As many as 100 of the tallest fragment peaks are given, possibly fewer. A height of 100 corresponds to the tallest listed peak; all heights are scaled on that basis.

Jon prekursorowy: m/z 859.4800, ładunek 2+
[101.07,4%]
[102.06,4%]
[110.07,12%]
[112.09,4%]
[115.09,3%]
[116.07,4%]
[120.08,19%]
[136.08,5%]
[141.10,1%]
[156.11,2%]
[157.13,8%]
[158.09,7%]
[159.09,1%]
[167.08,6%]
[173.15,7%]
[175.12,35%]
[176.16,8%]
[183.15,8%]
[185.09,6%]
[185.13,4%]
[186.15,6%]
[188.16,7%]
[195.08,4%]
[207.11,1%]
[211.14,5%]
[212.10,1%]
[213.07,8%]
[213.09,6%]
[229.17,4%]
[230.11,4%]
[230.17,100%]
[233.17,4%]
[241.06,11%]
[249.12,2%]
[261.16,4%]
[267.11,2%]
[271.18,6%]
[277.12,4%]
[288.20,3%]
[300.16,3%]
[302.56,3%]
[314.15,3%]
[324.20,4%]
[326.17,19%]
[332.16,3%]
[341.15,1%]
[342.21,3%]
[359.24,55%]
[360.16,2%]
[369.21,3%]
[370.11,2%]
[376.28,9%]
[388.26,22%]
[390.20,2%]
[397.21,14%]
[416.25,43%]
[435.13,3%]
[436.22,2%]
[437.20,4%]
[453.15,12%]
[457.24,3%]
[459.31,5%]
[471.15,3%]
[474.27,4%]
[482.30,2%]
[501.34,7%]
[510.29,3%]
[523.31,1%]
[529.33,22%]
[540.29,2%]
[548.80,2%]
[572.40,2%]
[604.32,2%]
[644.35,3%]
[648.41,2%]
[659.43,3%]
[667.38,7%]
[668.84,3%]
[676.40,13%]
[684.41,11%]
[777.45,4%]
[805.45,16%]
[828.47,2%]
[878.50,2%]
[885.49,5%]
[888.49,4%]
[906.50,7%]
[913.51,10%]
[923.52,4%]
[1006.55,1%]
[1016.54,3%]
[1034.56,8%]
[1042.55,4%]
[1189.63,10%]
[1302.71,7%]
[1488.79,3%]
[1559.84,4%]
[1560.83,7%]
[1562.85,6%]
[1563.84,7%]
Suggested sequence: (+229.16)-WIFETQPLDAIR
Posterior probability: 0.99
Other candidates: nothing close
Modified residues: a TMT 6/10/11-plex tag on the N-terminus | Calculated monoisotopic mass: 1716.9402 Da | Share of listed intensity explained: 71% | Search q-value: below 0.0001 | Source protein: Xin actin-binding repeat-containing protein 1 (Xirp1, O70373) | Organism: Mus musculus | Measured neutral mass: 1716.945 Da | Stretches of unproven order: P7-L8
Peak annotations: y1 (175.12), y2 (288.20), y3 (359.24), y4 (474.27), y6 (684.41), y8 (913.51), y9 (1042.55), y10 (1189.63), y11 (1302.71), b1 (416.25), b2 (529.33), b3 (676.40), b4 (805.45), b5 (906.50), b6 (1034.56), y1-NH3 (158.09), y2-NH3 (271.18), y3-NH3 (342.21), y4-NH3 (457.24), y6-NH3 (667.38), b5-H2O (888.49), b6-H2O (1016.54), a1 (388.26), a2 (501.34), a3 (648.41), a4 (777.45), a5 (878.50), a6 (1006.55), AI-CO internal (157.13), PL-CO internal (183.15), AI internal (185.13), PL internal (211.14), TQ-H2O internal (212.10), TQ internal (230.11), IF-CO internal (233.17), FE-CO internal (249.12), IF internal (261.16), FE internal (277.12), LDA internal (300.16), PLD internal (326.17), IFE internal (390.20), PLDA internal (397.21), PLDAI internal (510.29), imm Q (101.07), imm E (102.06), imm R-NH3 (112.09), imm F (120.08), imm W (159.09), intact tag (230.17)

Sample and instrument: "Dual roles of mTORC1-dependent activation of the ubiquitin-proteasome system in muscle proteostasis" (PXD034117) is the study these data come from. Organism of origin: Mus musculus. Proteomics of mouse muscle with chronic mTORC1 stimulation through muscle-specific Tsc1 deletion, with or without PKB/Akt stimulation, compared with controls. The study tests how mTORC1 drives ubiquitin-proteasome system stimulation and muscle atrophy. The sample: material: skeletal muscle. Digestion of the proteins employed trypsin. Instrument: Q Exactive HF.